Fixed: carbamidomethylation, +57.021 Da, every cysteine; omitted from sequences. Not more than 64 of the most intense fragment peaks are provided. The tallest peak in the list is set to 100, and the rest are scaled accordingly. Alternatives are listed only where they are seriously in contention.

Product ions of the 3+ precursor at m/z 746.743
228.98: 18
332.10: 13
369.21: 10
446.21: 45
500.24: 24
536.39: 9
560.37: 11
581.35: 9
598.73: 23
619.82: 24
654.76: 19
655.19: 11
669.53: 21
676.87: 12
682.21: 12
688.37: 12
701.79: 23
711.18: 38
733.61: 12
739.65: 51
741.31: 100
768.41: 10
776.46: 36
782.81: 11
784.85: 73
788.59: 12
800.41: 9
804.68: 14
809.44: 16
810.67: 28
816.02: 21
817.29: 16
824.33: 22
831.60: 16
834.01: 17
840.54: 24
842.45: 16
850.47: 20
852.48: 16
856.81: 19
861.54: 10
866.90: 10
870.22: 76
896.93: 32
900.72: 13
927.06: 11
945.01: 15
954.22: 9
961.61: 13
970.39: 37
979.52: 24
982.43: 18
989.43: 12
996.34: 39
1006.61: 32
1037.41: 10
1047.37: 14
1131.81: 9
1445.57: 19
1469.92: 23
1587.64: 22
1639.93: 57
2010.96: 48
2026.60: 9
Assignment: DIASLVAFIISEEGAYINGQK (99%)
PTMs: none
Formula: C101H160N24O33
Intensity explained: 44%
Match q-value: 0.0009
Measured neutral mass: 2237.207 Da
Fragment ions: b2 228.98, y3 332.10, b4-H2O 369.21, y4 446.21, b5 500.24, b6-H2O 581.35, y11^2 598.73, y12^2 654.76, y13^2 711.18, y14^2 784.85, b8 817.29, b16-H2O^2 831.60, b16^2 840.54, y8 850.47, y16^2 870.22, b17^2 896.93, b18-H2O^2 945.01, b18^2 954.22, y18^2 970.39, y9 979.52, b19^2 982.43, b14 1445.57, y15 1639.93

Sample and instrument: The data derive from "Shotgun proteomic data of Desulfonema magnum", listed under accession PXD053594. Species of origin: Desulfonema magnum str. Montpellier. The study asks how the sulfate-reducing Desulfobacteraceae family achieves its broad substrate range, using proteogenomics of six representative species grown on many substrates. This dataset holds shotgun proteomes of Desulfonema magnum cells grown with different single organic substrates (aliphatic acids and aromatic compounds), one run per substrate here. Experimental condition: material: cells; medium: 4-hydroxybenzoate; extract: whole-cell lysate, in-solution tryptic digest (shotgun). Protein cleavage by trypsin. Note that the instrument was Bruker Daltonics amaZon series. Fragment masses are of low resolution, good to about 0.5 m/z.